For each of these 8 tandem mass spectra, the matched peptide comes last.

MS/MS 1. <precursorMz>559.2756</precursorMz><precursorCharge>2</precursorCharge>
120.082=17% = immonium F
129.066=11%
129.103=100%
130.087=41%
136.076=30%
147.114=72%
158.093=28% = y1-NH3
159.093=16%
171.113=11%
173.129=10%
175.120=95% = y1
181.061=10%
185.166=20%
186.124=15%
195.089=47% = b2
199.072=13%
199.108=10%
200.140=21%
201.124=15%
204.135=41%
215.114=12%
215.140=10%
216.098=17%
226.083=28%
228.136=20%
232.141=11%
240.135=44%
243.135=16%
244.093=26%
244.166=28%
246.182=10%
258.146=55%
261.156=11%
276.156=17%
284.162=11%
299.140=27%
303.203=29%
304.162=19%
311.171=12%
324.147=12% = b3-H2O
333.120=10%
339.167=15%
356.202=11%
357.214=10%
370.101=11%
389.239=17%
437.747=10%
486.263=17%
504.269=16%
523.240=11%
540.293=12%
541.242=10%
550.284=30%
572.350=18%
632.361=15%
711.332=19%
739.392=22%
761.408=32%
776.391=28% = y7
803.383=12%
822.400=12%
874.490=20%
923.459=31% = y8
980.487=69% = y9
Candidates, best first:
#1 HGFGNETLSR: 90%
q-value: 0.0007
Precursor neutral mass: 1116.537 Da

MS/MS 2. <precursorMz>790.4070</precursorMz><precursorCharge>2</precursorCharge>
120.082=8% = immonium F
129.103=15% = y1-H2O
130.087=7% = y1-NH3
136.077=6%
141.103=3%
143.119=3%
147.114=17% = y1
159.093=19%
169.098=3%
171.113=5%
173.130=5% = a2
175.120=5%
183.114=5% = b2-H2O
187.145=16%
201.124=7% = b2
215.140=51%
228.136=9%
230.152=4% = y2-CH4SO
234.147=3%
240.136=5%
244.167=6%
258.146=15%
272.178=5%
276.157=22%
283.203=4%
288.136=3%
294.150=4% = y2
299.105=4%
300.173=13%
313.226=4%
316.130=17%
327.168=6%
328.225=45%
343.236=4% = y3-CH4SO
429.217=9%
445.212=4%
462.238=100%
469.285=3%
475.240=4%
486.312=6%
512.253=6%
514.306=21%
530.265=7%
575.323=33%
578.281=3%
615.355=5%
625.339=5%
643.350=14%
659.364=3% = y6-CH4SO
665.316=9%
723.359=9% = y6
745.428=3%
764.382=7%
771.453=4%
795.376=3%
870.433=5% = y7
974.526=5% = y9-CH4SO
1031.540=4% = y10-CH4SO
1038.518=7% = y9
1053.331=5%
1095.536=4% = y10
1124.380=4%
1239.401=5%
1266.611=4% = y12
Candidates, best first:
#1 VTIGNGPAFGC[Carbamidomethyl]VLM[Oxidation]K: 90%
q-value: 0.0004
Precursor neutral mass: 1578.799 Da

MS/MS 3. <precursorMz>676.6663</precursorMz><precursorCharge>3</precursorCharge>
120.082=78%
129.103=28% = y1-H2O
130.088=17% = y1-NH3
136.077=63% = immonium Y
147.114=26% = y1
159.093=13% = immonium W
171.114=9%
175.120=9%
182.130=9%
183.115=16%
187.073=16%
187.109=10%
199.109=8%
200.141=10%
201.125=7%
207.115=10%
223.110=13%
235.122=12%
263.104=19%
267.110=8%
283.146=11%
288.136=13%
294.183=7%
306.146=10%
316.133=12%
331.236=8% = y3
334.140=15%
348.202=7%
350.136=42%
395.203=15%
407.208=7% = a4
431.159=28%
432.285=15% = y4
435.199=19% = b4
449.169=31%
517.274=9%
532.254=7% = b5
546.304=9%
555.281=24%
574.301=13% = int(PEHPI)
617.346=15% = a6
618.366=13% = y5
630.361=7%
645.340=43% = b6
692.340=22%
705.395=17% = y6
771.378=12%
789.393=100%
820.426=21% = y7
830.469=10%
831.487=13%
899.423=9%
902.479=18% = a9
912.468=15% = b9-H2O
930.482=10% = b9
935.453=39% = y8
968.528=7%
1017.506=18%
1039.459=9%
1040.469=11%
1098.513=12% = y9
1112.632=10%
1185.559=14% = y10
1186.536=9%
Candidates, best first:
#1 APEHPIPTSYDDSWTALK: 99%
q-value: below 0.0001
Precursor neutral mass: 2026.977 Da

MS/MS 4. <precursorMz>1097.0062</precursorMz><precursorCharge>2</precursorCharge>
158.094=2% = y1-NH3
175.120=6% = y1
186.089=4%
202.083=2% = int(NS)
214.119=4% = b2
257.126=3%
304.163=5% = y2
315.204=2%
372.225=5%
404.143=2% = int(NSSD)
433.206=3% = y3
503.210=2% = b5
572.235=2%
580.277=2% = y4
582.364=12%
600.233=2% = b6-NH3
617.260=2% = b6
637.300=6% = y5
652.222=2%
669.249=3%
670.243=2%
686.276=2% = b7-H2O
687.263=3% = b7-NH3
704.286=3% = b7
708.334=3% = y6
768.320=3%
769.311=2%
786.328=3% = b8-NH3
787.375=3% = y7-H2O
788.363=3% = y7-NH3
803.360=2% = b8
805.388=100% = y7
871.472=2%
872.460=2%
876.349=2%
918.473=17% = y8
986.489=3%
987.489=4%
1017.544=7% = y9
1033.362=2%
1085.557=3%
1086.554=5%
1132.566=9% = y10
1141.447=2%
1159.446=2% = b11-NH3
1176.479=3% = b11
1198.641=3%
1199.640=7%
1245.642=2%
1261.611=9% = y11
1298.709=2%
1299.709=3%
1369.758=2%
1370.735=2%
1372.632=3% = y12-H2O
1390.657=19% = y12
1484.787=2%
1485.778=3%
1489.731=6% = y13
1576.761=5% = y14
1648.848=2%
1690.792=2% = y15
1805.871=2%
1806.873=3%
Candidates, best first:
#1 VNSSDNSVEEDVIPAGFEER: 99%
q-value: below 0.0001
Precursor neutral mass: 2191.998 Da

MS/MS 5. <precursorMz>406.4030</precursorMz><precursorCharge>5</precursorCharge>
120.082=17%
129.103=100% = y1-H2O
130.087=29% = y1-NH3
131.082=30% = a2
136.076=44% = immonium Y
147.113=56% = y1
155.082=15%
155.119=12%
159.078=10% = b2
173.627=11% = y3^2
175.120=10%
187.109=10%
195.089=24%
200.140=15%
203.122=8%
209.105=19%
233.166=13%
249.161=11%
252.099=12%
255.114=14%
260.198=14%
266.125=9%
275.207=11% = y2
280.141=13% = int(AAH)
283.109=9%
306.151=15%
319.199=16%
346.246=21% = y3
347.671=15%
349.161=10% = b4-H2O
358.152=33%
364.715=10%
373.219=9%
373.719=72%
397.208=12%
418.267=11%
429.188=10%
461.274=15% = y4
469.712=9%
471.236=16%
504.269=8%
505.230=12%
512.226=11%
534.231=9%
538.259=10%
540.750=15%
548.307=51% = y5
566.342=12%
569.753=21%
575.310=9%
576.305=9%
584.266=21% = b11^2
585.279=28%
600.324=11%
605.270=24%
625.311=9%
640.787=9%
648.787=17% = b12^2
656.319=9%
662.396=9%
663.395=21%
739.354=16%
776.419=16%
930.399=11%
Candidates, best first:
#1 SAAHASLNHYDEALSDAKK: 90%
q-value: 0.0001
Precursor neutral mass: 2026.979 Da

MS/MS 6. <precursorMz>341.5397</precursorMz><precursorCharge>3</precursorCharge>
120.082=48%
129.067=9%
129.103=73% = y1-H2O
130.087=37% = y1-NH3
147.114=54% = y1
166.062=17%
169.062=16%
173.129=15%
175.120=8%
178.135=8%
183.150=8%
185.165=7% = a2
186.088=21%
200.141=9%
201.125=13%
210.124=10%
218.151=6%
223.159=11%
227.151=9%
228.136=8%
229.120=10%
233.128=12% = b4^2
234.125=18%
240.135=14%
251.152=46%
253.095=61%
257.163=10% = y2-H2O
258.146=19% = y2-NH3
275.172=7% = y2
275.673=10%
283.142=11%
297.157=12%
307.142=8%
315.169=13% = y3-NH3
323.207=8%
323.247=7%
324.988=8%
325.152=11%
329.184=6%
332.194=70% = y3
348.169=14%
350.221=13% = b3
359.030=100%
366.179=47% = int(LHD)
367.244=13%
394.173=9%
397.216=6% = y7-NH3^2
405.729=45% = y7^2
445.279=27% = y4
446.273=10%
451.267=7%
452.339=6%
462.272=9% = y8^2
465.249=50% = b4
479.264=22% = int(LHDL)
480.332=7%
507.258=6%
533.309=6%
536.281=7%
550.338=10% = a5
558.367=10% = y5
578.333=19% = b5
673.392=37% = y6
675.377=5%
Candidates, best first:
#1 VLHDLLGQK: 99%
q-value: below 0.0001
Precursor neutral mass: 1021.597 Da

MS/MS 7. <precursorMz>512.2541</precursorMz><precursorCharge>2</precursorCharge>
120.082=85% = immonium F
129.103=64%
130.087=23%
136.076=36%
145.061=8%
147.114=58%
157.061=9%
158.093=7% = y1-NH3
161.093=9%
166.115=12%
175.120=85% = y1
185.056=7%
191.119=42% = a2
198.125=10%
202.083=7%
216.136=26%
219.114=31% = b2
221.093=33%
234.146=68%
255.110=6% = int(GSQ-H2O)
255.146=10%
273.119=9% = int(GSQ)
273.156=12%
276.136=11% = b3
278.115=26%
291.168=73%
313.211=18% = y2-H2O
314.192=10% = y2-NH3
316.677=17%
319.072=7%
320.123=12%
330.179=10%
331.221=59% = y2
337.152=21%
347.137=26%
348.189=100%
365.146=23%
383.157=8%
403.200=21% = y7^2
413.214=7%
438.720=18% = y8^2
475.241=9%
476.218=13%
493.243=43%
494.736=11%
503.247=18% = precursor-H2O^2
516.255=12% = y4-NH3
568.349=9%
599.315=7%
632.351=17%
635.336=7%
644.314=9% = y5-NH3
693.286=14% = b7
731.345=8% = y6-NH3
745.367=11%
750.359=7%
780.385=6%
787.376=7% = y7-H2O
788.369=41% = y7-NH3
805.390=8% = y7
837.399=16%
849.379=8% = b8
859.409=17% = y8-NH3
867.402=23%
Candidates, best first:
#1 FAGSQSDRR: 99%
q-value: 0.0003
Precursor neutral mass: 1022.494 Da

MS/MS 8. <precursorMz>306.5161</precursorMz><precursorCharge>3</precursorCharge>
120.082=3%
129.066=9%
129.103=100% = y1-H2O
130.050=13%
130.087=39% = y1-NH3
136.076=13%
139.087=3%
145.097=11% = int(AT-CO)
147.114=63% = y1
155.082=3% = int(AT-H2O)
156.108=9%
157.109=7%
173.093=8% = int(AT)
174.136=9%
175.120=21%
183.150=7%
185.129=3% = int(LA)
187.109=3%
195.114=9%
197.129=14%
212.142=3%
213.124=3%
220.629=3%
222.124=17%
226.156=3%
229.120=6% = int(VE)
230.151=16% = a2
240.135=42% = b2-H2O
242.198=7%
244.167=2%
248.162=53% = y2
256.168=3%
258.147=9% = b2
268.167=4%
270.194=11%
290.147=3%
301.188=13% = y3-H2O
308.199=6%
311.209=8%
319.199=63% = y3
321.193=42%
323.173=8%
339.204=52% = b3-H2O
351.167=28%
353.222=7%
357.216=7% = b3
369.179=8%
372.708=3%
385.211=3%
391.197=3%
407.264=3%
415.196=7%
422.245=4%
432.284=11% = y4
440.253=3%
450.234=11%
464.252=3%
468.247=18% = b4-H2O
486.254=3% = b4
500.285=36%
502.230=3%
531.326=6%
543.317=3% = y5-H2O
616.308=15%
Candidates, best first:
#1 EKVELATK: 99%
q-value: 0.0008
Precursor neutral mass: 916.526 Da

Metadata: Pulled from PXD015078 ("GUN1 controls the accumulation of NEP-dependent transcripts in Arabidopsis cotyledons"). The biological source of the sample is Arabidopsis thaliana. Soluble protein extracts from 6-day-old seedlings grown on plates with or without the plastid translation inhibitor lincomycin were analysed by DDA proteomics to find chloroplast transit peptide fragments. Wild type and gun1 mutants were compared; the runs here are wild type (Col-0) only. Digestion enzyme: trypsin. Instrument used: Q Exactive.